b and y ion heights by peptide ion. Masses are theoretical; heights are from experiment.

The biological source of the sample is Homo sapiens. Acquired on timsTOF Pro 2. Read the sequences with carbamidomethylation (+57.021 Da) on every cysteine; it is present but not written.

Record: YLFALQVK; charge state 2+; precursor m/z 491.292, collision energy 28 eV
#1 Mz:246.181; int:13; ion:y2
#2 Mz:277.155; int:16; ion:b2
#3 Mz:374.240; int:35; ion:y3
#4 Mz:424.223; int:3; ion:b3
#5 Mz:487.324; int:23; ion:y4
#6 Mz:495.260; int:19; ion:b4
#7 Mz:558.361; int:21; ion:y5
#8 Mz:608.344; int:11; ion:b5
#9 Mz:705.429; int:100; ion:y6
#10 Mz:736.403; int:5; ion:b6
#11 Mz:818.513; int:30; ion:y7

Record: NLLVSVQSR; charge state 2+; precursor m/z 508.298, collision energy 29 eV
#1 Mz:228.134; int:14; ion:b2
#2 Mz:262.151; int:17; ion:y2
#3 Mz:341.218; int:11; ion:b3
#4 Mz:390.210; int:11; ion:y3
#5 Mz:440.287; int:5; ion:b4
#6 Mz:489.278; int:22; ion:y4
#7 Mz:527.319; int:13; ion:b5
#8 Mz:576.310; int:100; ion:y5
#9 Mz:675.378; int:99; ion:y6
#10 Mz:788.462; int:89; ion:y7
#11 Mz:901.547; int:8; ion:y8

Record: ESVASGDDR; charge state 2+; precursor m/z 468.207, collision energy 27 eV
#1 Mz:290.146; int:96; ion:y2
#2 Mz:316.150; int:55; ion:b3
#3 Mz:462.194; int:22; ion:y4
#4 Mz:549.226; int:42; ion:y5
#5 Mz:620.263; int:100; ion:y6
#6 Mz:719.332; int:53; ion:y7
#7 Mz:806.364; int:27; ion:y8

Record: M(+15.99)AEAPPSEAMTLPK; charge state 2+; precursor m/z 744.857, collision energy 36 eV
#1 Mz:219.080; int:32; ion:b2
#2 Mz:244.166; int:21; ion:y2
#3 Mz:348.122; int:100; ion:b3
#4 Mz:357.250; int:26; ion:y3
#5 Mz:419.159; int:45; ion:b4
#6 Mz:458.297; int:17; ion:y4
#7 Mz:589.338; int:18; ion:y5
#8 Mz:613.265; int:20; ion:b6
#9 Mz:660.375; int:21; ion:y6
#10 Mz:789.417; int:8; ion:y7
#11 Mz:829.340; int:23; ion:b8
#12 Mz:876.450; int:20; ion:y8
#13 Mz:973.502; int:28; ion:y9
#14 Mz:1031.417; int:21; ion:b10
#15 Mz:1070.555; int:42; ion:y10
#16 Mz:1132.465; int:4; ion:b11
#17 Mz:1141.592; int:44; ion:y11
#18 Mz:1245.549; int:5; ion:b12
#19 Mz:1270.635; int:8; ion:y12
#20 Mz:1341.672; int:11; ion:y13

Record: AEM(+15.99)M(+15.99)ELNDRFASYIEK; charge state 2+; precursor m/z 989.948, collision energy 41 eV
#1 Mz:552.303; int:38; ion:y4
#2 Mz:710.372; int:46; ion:y6
#3 Mz:857.440; int:81; ion:y7
#4 Mz:966.354; int:38; ion:b8
#5 Mz:1013.541; int:100; ion:y8
#6 Mz:1355.695; int:16; ion:y11